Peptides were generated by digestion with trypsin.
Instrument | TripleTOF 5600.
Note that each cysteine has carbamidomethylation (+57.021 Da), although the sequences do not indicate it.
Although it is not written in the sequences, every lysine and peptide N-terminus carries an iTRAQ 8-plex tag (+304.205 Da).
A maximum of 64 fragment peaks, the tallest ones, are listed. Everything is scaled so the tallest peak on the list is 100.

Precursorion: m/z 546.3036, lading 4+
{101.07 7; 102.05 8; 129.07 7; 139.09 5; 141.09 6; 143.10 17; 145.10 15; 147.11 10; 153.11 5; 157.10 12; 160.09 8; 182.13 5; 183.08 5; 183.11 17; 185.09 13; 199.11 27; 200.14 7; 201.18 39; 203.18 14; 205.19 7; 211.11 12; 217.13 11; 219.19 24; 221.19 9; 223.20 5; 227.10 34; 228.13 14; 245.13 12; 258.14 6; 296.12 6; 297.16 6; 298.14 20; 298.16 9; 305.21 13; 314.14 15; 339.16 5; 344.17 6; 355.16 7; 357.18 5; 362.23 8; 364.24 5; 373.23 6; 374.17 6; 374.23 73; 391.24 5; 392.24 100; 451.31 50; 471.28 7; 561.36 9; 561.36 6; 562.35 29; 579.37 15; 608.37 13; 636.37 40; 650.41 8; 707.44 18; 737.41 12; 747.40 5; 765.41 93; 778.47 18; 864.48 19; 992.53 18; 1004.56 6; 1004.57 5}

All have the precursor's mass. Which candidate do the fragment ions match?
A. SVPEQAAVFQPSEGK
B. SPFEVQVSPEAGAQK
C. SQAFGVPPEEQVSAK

SPFEVQVSPEAGAQK, choice B. The counts of b and y ions that match are 2 for A, 11 for B and 2 for C.

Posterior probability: 0.99
Assignments:
m/z 101.07: Q immonium
m/z 102.05: E immonium
m/z 129.07: int(AG)
m/z 157.10: int(SP-28)
m/z 185.09: int(SP)
m/z 199.11: int(PE-28)
m/z 200.14: int(VQ-28)
m/z 217.13: int(PF-28)
m/z 227.10: int(PE)
m/z 228.13: int(VQ)
m/z 245.13: int(PF)
m/z 296.12: int(SPE-18)
m/z 298.14: int(PEA)
m/z 305.21: tag ion
m/z 314.14: int(SPE)
m/z 339.16: int(EVQ-18)
m/z 355.16: int(PEAG)
m/z 357.18: int(EVQ)
m/z 364.24: a1
m/z 374.17: int(PFE)
m/z 392.24: b1
m/z 451.31: y1
m/z 471.28: b2-18
m/z 561.36: y2-18
m/z 562.35: y2-17
m/z 579.37: y2
m/z 608.37: a3
m/z 636.37: b3
m/z 650.41: y3
m/z 707.44: y4
m/z 737.41: a4
m/z 747.40: b4-18
m/z 765.41: b4
m/z 778.47: y5
m/z 864.48: b5
m/z 992.53: b6
m/z 1004.57: y7